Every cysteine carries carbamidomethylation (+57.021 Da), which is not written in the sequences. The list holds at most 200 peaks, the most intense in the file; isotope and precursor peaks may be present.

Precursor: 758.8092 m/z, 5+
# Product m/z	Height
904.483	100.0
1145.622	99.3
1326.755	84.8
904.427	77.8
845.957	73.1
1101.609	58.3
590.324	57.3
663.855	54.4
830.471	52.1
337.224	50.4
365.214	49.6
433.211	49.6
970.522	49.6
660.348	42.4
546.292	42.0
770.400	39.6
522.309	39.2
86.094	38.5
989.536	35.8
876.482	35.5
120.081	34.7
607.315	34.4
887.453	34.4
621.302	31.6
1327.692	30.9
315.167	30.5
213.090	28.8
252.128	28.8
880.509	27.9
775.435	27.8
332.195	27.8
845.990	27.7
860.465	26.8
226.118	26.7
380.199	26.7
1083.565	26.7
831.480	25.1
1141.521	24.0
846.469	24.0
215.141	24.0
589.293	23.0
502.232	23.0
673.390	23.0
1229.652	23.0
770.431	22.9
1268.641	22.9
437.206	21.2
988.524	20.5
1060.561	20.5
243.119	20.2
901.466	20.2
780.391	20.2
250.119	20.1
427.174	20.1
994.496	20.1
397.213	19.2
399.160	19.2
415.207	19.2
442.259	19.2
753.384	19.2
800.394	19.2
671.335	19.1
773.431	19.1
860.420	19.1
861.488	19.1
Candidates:
#1 VLDLSGNALEALPPGQGLGPAEPPGLPQLQSLNLSGNR: fairly high
Modified residues: none | Monoisotopic mass: 3789.0061 Da | Precursor error: +0.9 ppm | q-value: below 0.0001 | Neutral mass: 3789.010 Da
Annotation:
y4: 433.21
y5: 546.29
y6: 660.35
y7: 773.43
y8: 860.47
y9: 988.52
y10: 1101.61
y11: 1229.65
y12++: 663.86
y16++: 845.96
b8: 770.40
b11: 1083.57
y4-H2O: 415.21
y9-H2O: 970.52
y17-H2O++: 901.47
b8-NH3: 753.38
int. GPA: 226.12
int. SLN: 315.17
int. PPGLPQ: 590.32
immonium L/I: 86.09

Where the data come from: The sample was prepared from Homo sapiens. Shotgun proteome profiling of a human induced pluripotent stem cell line using a long monolithic silica C18 column without prefractionation. Replicate injections were measured to build a protein database; no experimental comparison is designed. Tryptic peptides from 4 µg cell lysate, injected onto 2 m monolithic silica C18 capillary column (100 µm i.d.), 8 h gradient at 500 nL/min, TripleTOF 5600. Sample details: material: induced pluripotent stem cells; strain: 32R1-P32. The sample was digested using trypsin. Instrument = TripleTOF 5600.